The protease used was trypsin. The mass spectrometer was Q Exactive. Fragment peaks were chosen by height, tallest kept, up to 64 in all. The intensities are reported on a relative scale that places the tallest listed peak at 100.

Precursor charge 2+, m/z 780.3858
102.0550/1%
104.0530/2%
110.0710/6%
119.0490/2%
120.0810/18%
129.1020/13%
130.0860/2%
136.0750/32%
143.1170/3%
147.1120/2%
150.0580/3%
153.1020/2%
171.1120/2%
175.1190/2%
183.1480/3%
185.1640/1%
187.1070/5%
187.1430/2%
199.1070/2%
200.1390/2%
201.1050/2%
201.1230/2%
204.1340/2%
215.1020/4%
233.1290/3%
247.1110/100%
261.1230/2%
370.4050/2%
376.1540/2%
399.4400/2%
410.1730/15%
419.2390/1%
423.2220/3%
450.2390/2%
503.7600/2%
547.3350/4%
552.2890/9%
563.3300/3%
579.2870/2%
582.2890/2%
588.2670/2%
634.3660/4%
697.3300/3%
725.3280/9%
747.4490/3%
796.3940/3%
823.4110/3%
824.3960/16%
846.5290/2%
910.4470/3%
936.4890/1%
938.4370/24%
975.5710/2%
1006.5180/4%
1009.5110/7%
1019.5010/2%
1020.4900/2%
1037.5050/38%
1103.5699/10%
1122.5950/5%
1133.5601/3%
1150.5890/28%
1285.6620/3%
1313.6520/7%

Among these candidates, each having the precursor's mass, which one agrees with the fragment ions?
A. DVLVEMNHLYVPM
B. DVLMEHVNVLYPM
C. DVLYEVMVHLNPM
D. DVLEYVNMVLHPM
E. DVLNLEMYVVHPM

Selected: B, DVLMEHVNVLYPM. Matching the b and y ions to the spectrum gives 5 for A, 11 for B, 4 for C, 4 for D and 4 for E.

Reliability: 0.99
Marked peaks: y2 at 247.11; b9 at 1037.51; Y immonium at 136.08; b10 at 1150.59; b8 at 938.44; b7 at 824.40; y3 at 410.17; b6 at 725.33; b11 at 1313.65; a9 at 1009.51; H immonium at 110.07; a10 at 1122.60; a2 at 187.11; b2 at 215.10; internal-YP-CO at 233.13; y1 at 150.06; a11 at 1285.66; b10-NH3 at 1133.56; a6 at 697.33; a8 at 910.45; b5 at 588.27; M immonium at 104.05; internal-YP at 261.12; b9-H2O at 1019.50; E immonium at 102.06